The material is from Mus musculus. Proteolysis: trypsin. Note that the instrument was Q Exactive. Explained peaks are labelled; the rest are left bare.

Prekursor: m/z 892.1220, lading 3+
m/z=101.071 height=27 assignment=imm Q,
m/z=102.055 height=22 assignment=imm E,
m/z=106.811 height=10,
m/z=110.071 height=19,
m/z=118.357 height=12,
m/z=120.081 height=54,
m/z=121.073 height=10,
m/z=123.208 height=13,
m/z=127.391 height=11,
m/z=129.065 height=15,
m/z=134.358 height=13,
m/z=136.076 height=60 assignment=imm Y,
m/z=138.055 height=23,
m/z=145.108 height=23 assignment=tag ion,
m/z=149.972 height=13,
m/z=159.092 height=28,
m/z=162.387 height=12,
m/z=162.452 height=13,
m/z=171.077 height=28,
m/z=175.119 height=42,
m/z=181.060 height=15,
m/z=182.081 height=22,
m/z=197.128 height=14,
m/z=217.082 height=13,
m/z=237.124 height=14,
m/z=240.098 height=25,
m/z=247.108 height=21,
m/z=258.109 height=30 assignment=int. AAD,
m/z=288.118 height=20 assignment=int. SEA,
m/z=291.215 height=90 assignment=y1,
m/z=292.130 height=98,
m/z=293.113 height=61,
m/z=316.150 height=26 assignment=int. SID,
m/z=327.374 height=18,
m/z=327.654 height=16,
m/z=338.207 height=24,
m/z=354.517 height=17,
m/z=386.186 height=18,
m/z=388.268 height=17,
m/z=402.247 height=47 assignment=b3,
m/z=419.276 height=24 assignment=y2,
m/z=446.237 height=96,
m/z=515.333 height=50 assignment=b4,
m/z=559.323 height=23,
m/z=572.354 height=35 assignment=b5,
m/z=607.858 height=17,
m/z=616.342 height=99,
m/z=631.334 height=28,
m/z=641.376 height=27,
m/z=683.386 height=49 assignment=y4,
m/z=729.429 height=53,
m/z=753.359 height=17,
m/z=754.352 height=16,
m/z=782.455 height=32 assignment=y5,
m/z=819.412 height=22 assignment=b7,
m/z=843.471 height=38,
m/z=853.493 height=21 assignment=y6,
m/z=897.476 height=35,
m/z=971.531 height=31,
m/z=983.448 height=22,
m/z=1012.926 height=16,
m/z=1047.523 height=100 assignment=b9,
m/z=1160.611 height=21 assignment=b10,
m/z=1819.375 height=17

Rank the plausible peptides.
  [iTRAQ4plex]-GSLLGC[Carbamidomethyl]SIDITSAADSEAVTYQK[iTRAQ4plex] (near certain, 99%)

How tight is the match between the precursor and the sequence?
The deviation from the calculated m/z of 892.1210 is +1.1 ppm.

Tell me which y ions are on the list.
y1, y2, y4, y5 and y6.

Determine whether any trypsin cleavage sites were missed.
Missed cleavages: none.